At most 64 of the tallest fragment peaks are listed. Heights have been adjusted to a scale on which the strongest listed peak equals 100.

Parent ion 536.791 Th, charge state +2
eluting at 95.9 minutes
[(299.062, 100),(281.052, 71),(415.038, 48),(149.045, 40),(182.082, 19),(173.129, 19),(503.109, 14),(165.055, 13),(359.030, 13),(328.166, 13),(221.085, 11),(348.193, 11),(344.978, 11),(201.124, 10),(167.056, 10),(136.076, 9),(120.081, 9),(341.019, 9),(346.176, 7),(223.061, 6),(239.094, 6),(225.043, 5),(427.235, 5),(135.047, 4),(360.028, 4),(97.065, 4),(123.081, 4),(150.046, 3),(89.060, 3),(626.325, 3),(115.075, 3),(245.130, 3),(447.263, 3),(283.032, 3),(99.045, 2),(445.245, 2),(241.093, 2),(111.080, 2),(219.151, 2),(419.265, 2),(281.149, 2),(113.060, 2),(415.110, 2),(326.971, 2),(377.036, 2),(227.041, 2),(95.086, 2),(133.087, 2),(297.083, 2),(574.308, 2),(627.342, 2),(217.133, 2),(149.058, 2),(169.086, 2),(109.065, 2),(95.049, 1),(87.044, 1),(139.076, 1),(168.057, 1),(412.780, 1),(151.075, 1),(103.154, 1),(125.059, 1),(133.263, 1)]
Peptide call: SLFVPFTVY (fairly high, 95%)
PTMs: none
Backbone bonds with an ion: 5 of 8
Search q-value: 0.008
Species: Homo sapiens
Order not fixed by the main ion series: S1-L2, P5-T7
Annotated peaks: 182.082 = y1; 281.149 = y2; 626.325 = y5; 201.124 = b2; 348.193 = b3; 447.263 = b4; 173.129 = a2; 419.265 = a4; 120.081 = immonium F; 136.076 = immonium Y

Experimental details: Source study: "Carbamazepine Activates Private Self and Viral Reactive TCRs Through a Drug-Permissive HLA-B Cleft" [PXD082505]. The sample was prepared from Homo sapiens. Protease treatment was omitted before the peptides were measured. Tandem mass spectra were obtained on Orbitrap Fusion by means of HCD fragmentation.